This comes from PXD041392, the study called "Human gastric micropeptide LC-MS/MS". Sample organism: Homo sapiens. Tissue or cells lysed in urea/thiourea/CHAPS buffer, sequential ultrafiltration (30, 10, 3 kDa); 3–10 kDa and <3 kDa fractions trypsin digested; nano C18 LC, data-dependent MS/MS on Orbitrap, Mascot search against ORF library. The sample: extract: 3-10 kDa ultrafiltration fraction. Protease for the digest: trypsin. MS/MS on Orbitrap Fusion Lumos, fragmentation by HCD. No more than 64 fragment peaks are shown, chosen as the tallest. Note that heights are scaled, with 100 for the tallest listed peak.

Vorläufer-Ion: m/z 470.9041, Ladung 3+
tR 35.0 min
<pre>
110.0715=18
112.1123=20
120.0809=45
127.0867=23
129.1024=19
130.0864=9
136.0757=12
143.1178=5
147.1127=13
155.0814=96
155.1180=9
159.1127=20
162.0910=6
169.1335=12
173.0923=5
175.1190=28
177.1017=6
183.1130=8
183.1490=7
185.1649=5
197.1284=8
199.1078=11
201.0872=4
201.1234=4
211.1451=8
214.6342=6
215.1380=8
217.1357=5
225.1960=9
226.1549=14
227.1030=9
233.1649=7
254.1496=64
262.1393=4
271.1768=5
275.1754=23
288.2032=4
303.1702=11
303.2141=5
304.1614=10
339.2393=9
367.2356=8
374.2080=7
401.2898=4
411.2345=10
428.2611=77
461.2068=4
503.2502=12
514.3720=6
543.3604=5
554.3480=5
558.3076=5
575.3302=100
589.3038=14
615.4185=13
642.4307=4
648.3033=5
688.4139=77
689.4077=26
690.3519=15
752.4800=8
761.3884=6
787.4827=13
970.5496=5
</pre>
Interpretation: (+26)-YLAEFATGNDRK [leaning, 70%]
Ions assigned: 120.08 is imm F, 129.10 is y1-H2O+, 130.09 is y1-NH3+, 136.08 is imm Y, 147.11 is y1+, 162.09 is a1+, 275.18 is a2+, 303.17 is b2+, 303.21 is y2+, 374.21 is b3+, 503.25 is b4+, 589.30 is y5+, 690.35 is y6+, 761.39 is y7+